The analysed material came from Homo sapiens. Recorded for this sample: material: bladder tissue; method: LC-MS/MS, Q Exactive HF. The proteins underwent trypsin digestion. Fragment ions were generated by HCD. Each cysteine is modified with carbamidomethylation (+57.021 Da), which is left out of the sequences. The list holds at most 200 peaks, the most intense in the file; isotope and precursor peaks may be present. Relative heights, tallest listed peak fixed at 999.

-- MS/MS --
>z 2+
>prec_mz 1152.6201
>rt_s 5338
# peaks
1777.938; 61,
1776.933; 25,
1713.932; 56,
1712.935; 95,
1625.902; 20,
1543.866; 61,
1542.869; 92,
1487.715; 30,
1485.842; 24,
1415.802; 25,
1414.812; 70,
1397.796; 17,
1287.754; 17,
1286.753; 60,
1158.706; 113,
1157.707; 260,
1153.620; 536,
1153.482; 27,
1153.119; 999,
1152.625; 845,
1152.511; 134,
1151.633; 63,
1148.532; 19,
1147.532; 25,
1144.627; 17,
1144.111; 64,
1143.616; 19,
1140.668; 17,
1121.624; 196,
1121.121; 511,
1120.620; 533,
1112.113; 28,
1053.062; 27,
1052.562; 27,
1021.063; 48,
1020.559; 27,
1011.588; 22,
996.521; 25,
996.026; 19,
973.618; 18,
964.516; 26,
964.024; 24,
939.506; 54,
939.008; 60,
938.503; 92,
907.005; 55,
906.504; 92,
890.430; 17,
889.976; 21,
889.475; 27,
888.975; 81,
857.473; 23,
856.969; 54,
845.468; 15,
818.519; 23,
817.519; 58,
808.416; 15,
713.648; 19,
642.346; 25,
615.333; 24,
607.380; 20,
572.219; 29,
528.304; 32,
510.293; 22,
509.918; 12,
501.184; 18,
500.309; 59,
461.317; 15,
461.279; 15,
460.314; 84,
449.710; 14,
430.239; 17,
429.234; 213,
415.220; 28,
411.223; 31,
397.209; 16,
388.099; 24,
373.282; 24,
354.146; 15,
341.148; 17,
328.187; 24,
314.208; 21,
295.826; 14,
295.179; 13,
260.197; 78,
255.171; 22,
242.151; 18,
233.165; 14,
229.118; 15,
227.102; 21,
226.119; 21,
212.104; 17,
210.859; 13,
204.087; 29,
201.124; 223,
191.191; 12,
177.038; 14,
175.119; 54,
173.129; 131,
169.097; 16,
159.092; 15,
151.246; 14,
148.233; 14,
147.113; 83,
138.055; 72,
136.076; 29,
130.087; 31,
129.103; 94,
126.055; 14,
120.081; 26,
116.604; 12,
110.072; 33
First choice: SILDVSM(ox)GAQEPSRPLFSLIK
P(correct): 0.99
Could also be: nothing close
Modified residues: oxidation on M7 | Formula: C102H170N26O32S | Calculated mass: 2303.2195 Da | Error: +2.7 ppm | Matched intensity: 86% | Source protein: Tumor necrosis factor alpha-induced protein 2 (TNFAIP2, Q03169) | Taxon: Homo sapiens | Precursor neutral mass: 2303.226 Da | Order not shown by the fragments: S1-I2, P12-S13, P15-L16
Matched peaks:
120.08	Imm-F
129.10	y1-H2O
130.09	y1-NH3
147.11	y1
173.13	a2
201.12	b2
227.10	internal EP
229.12	internal LD
260.20	y2
314.21	b3
328.19	internal LDV
373.28	y3
411.22	b4-H2O
415.22	internal LDVS
429.23	b4
430.24	b4 isotope
460.31	y4
461.28	internal LFSL
461.32	y4 isotope
500.31	a5
510.29	b5-H2O
528.30	b5
607.38	y5
615.33	b6
817.52	y7
818.52	y7 isotope
856.97	y16-CH4SO++
857.47	y16-CH4SO++ isotope
888.98	y16++
889.48	y16++ isotope
889.98	y16++ 2nd isotope
890.43	b9
906.50	y17-CH4SO++
907.01	y17-CH4SO++ isotope
938.50	y17++
939.01	y17++ isotope
939.51	y17++ 2nd isotope
964.02	y18-CH4SO++
973.62	y8
996.03	y18++
996.52	y18++ isotope
1020.56	y19-CH4SO++
1021.06	y19-CH4SO++ isotope
1052.56	y19++
1053.06	y19++ isotope
1120.62	precursor-CH4SO++
1121.12	precursor-CH4SO++ isotope
1121.62	precursor-CH4SO++ 2nd isotope
1140.67	y10-NH3
1143.62	precursor-H2O++
1144.11	precursor-NH3++
1147.53	b11
1148.53	b11 isotope
1152.63	precursor++
1153.12	precursor++ isotope
1153.62	precursor++ 2nd isotope
1157.71	y10
1158.71	y10 isotope
1286.75	y11
1287.75	y11 isotope
1397.80	y12-NH3
1414.81	y12
1485.84	y13
1487.72	b14
1542.87	y14
1543.87	y14 isotope
1625.90	y15-CH4SO
1712.94	y16-CH4SO
1713.93	y16-CH4SO isotope
1776.93	y16